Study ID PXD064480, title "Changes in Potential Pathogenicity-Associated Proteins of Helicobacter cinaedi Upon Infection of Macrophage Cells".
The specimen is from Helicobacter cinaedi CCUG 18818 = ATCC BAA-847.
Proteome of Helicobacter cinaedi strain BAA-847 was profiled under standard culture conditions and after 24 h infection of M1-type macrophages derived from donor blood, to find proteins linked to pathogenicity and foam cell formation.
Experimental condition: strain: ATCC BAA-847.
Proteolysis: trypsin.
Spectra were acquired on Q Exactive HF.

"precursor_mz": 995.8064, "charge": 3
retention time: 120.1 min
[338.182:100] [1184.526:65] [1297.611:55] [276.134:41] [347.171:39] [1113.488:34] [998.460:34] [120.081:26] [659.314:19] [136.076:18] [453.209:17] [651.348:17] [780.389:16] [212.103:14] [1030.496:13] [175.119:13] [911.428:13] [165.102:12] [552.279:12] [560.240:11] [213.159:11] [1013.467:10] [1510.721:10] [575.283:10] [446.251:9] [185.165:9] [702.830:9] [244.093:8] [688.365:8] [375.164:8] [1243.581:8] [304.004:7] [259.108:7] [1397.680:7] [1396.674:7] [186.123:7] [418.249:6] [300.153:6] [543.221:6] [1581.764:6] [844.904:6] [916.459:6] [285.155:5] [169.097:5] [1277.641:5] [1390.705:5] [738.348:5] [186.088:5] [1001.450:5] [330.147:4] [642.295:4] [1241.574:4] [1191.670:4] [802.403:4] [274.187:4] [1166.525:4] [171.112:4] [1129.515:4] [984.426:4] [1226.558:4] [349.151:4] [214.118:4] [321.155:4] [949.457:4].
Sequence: FQAVELNNNPNYANVIADSMEVVDYR - very high, 99%
Chemical formula: C130H197N35O44S
Monoisotopic mass: 2984.3974 Da
Bond coverage: 21 of 25
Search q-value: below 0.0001
Protein match: Periplasmic protein (HCBAA847_1243, A0AAI8MNH4)
Location: 133-158
Observed mass: 2984.397 Da
Peak assignments: 120.08 is imm. F; 136.08 is imm. Y; 171.11 is int. AV; 175.12 is y1; 185.17 is int. VI-CO; 186.09 is int. AN; 186.12 is int. NV-CO; 212.10 is int. NP; 213.16 is int. VI; 214.12 is int. NV; 259.11 is b2-NH3; 276.13 is b2; 285.16 is int. ANV; 300.15 is int. AVE; 321.16 is y2-NH3; 330.15 is b3-NH3; 338.18 is y2; 347.17 is b3; 349.15 is int. NYA; 375.16 is int. PNY; 453.21 is y3; 552.28 is y4; 575.28 is b5; 651.35 is y5; 659.31 is int. PNYANV; 688.37 is b6; 780.39 is y6; 802.40 is b7; 911.43 is y7; 916.46 is b8; 998.46 is y8; 1013.47 is b9-NH3; 1030.50 is b9; 1113.49 is y9; 1166.53 is y10-H2O; 1184.53 is y10; 1297.61 is y11; 1396.67 is y12; 1397.68 is y12 isotope; 1510.72 is y13; 1581.76 is y14